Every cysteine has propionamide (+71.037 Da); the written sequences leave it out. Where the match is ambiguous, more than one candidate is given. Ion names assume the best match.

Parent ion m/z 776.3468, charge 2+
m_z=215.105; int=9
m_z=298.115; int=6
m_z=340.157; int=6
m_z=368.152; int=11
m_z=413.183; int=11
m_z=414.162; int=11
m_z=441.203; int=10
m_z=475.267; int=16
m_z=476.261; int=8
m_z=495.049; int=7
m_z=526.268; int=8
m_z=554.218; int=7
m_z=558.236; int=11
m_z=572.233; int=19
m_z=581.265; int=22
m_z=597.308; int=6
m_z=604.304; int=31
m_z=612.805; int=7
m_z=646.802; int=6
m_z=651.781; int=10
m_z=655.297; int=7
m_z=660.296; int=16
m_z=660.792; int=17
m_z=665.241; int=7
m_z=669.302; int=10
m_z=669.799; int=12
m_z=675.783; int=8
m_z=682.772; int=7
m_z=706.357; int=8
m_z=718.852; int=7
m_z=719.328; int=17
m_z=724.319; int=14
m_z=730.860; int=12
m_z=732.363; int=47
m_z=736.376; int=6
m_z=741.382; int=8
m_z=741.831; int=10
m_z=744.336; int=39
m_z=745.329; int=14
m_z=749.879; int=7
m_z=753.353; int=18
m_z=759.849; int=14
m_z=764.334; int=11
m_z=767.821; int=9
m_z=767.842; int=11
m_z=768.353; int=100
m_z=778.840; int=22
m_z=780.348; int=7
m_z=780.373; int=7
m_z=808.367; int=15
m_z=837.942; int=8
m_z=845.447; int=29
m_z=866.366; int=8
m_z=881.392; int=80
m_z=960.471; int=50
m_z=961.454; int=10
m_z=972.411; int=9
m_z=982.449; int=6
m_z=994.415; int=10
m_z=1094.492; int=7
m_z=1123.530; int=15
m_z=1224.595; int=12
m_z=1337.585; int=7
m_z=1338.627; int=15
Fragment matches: 215.105 b2+; 441.203 y6++; 554.218 b5-H2O+; 572.233 b5+; 581.265 y4+; 660.296 y10-H2O++; 660.792 y10-NH3++; 669.302 y10++; 669.799 y10++ isotope; 744.336 y5+; 767.821 precursor-NH3++; 780.373 a7+; 808.367 b7+; 881.392 y6+; 1094.492 y8+; 1337.585 y10+
Best candidate: DVT(+27.99)NNVHYENYR, 80%
Measured neutral mass: 1550.679 Da

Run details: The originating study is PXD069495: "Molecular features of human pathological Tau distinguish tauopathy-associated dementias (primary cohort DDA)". Taxonomy: Homo sapiens. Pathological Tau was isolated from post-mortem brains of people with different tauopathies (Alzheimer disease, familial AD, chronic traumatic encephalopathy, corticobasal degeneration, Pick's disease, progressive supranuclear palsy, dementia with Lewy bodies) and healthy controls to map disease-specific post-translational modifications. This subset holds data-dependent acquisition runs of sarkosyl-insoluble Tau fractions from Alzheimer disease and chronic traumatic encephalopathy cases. Conditions of this sample: material: cerebral cortex; clinical group: chronic traumatic encephalopathy; extract: sarkosyl-insoluble fraction. Protease: trypsin. Data were collected on timsTOF Pro.